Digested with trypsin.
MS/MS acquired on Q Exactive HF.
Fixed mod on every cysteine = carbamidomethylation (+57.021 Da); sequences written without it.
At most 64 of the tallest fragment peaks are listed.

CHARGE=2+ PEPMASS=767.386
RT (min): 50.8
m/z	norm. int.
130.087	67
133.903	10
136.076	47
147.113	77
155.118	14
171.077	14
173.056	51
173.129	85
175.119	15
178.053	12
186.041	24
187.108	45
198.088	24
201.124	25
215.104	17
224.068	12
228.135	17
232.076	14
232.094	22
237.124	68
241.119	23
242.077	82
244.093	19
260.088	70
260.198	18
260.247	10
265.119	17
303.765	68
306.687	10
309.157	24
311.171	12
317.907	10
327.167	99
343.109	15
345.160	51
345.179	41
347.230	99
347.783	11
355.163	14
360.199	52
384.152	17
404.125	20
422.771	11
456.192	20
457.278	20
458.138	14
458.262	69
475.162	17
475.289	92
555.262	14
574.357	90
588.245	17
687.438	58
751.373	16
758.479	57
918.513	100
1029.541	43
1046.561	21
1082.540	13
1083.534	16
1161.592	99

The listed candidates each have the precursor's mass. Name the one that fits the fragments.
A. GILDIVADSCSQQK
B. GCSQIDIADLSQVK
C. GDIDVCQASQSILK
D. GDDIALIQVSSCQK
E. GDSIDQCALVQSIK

Result: E, GDSIDQCALVQSIK. Looking at matched b and y ions, we get 1 for A, 2 for B, 3 for C, 2 for D and 12 for E.

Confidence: 0.99
Explained peaks: y(1)-NH3 (130.087), y(1) (147.113), b(2) (173.056), SI-CO internal (173.129), SI internal (201.124), VQ internal (228.135), CA internal (232.076), a(3) (232.094), b(3)-H2O (242.077), DQ internal (244.093), b(3) (260.088), y(2) (260.198), CAL internal (345.160), y(3) (347.230), b(4)-H2O (355.163), DQC internal (404.125), y(4)-H2O (457.278), y(4)-NH3 (458.262), DQCA internal (475.162), y(4) (475.289), y(5) (574.357), y(6) (687.438), y(7) (758.479), y(8) (918.513), y(9)-NH3 (1029.541), y(9) (1046.561), y(10) (1161.592)